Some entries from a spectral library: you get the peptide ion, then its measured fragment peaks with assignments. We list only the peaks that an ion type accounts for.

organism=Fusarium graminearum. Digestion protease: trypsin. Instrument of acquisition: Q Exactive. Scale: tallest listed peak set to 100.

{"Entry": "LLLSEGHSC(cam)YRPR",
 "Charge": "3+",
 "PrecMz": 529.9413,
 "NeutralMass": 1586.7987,
 "mass_to_charge": [681.3242, 624.7829, 199.1812, 516.7449, 227.1759, 737.8671, 672.8142, 581.2686, 616.2714, 672.3184, 821.3751, 272.1714, 488.2311, 175.1195, 838.4071, 508.2363, 615.7764, 734.3407, 958.4415, 729.3604, 110.0719, 751.3672, 479.7243, 173.1284, 195.0880, 1032.4884, 572.7570, 591.3396, 411.1641, 507.7356, 419.6989, 255.1478, 201.1250, 112.0872, 136.0758],
 "rel": [100, 62, 44, 31, 22, 20, 19, 14, 12, 11, 9, 9, 7, 5, 5, 5, 4, 3, 3, 3, 3, 3, 3, 2, 2, 2, 2, 2, 2, 2, 2, 2, 1, 1, 1],
 "ann": ["y11++", "y10++", "a2", "y8++", "b2", "y12++", "y11-NH3++", "y9++", "y10-NH3++", "y11-H2O++", "y6-NH3", "y2", "y7++", "y1", "y6", "y8-NH3++", "y10-H2O++", "y5-NH3", "y7-NH3", "y12-NH3++", "imm(H)", "y5", "y7-NH3++", "internal-LS-CO", "internal-GH", "y8", "y9-NH3++", "y4", "internal-SEGH", "y8-H2O++", "y6++", "y2-NH3", "internal-LS", "imm(R-NH3)", "imm(Y)"]}
Certainty: very high, 99%